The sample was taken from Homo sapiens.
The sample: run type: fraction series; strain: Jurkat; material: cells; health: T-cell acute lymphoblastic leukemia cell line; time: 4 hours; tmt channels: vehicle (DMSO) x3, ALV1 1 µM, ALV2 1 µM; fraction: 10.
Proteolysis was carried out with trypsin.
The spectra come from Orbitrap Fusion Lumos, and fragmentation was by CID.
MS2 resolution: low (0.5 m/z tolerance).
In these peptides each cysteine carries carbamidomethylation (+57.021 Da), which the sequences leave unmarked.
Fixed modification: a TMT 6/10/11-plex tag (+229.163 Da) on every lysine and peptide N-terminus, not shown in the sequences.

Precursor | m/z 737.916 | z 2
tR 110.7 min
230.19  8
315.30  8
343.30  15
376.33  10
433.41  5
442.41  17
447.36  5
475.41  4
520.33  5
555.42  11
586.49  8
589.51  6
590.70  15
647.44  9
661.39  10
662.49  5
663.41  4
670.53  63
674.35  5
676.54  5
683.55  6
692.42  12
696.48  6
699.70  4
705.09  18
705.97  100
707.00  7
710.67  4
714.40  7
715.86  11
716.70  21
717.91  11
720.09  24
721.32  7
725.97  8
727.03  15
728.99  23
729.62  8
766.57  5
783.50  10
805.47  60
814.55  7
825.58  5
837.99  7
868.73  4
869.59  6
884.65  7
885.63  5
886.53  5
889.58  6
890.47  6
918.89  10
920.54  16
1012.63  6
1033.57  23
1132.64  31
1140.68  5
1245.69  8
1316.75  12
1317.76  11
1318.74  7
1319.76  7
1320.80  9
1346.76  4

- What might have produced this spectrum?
  LVLDLTQQCR
How sure: 99%

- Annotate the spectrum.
  692.42 [y5]; 805.47 [y6]; 920.54 [y7]; 1033.57 [y8]; 1132.64 [y9]; 343.30 [b1]; 442.41 [b2]; 555.42 [b3]; 670.53 [b4]; 783.50 [b5]; 884.65 [b6]; 1012.63 [b7]; 1140.68 [b8]; 674.35 [y5-H2O]; 766.57 [b5-NH3]; 315.30 [a1]; 728.99 [precursor-H2O++]; 885.63 [b6 13C]